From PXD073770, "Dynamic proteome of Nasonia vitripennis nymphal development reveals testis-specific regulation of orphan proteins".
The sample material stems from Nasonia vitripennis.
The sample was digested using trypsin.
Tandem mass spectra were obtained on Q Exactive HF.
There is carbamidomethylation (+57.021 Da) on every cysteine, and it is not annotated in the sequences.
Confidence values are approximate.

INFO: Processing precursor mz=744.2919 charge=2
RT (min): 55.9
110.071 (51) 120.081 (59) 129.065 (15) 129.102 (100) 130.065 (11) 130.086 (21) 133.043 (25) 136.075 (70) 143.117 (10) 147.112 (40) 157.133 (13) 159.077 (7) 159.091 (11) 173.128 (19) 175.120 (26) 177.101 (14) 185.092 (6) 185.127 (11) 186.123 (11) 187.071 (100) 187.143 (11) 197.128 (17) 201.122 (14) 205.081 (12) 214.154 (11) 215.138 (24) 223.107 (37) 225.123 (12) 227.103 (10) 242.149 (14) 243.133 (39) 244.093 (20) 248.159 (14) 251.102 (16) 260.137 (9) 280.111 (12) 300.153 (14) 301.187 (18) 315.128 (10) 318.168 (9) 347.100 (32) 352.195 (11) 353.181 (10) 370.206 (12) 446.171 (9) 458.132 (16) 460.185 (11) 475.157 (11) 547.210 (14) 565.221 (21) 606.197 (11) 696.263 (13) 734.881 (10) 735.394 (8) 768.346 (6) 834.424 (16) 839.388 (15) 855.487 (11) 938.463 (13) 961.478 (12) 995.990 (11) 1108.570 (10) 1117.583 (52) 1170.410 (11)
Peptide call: SYQDAMQCGELEG [probable, 90%]
Formula: C59H90N16O25S2 | Calculated monoisotopic mass: 1486.5704 Da | Explained intensity: 32% | Cleavages seen: 5 of 12 | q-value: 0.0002 | Protein match: T-complex protein 1 subunit alpha (100115577, A0A7M7G490) | Precursor neutral mass: 1486.569 Da | Residues the ladder does not order: S1-Y2, Q3-A5, Q7-E10, E12-G13
Fragment annotation: 187.07 -> y2-H2O+ | 136.08 -> imm Y | 223.11 -> a2+ | 347.10 -> internal CGE | 133.04 -> imm C(cam) | 565.22 -> b5+ | 251.10 -> b2+ | 547.21 -> b5-H2O+ | 300.15 -> y3-H2O+ | 696.26 -> b6+ | 205.08 -> y2+ | 475.16 -> internal QCGE | 460.19 -> internal CGEL | 1170.41 -> b10+ | 315.13 -> internal QDA | 446.17 -> internal QDAM | 318.17 -> y3+